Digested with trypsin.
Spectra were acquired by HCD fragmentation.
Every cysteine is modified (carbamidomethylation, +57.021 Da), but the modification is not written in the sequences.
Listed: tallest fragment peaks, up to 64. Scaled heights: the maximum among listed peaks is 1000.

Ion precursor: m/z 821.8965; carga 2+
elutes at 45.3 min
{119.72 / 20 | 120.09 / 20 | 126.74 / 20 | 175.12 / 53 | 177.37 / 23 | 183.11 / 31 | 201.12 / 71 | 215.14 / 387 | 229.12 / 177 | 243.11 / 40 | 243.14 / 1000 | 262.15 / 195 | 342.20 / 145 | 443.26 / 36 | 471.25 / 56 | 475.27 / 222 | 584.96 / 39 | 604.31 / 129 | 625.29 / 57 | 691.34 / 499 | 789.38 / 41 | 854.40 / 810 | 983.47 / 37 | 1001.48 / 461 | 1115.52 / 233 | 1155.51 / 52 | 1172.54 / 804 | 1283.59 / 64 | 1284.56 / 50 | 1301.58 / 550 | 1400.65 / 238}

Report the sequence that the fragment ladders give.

The neutral mass of the precursor (m/z 821.8965, 2+) is 1641.778 Da.

y fragments, read from the C-terminus, starting with one water and one proton (19.018):
y1 175.12: +156.10 = R
y2 262.15: +87.03 = S
y4 475.27: +213.12 = a gap (could be G + R, or N + V, in either order)
y5 604.31: +129.04 = E
y6 691.34: +87.03 = S
y7 854.40: +163.06 = Y
y8 1001.48: +147.08 = F
y9 1115.52: +114.04 = N
y10 1172.54: +57.02 = G
y11 1301.58: +129.04 = E
y12 1400.65: +99.07 = V
Difference between MH+ and the last y ion: 242.14 = a gap (could be E + L/I, or K + N, in either order)

b ions read from the N-terminal end; the starting point is a proton (1.007):
b2 243.14: +242.13 = a gap (could be E + L/I, or K + N, in either order)
b3 342.20: +99.06 = V
b4 471.25: +129.05 = E
b(n) 789.38: +318.13 = an open gap

From these steps alone: <gap 242.13>VEGNFYSE<gap 213.12>SR.

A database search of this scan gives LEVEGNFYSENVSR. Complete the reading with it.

242.13: LE, 242.127 by calculation
213.12: NV, 213.111 by calculation
Calculated mass 1641.763 Da; observed 1641.778 Da.

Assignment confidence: 99%
Marked peaks: y1 = 175.12, y2 = 262.15, y4 = 475.27, y5 = 604.31, y6 = 691.34, y7 = 854.40, y8 = 1001.48, y9 = 1115.52, y10 = 1172.54, y11 = 1301.58, y12 = 1400.65, b2 = 243.14, b3 = 342.20, b4 = 471.25, b7 = 789.38, y8-H2O = 983.47, y10-NH3 = 1155.51, y11-H2O = 1283.59, y11-NH3 = 1284.56, b6-NH3 = 625.29, a2 = 215.14, int(EV-CO) = 201.12, int(EV) = 229.12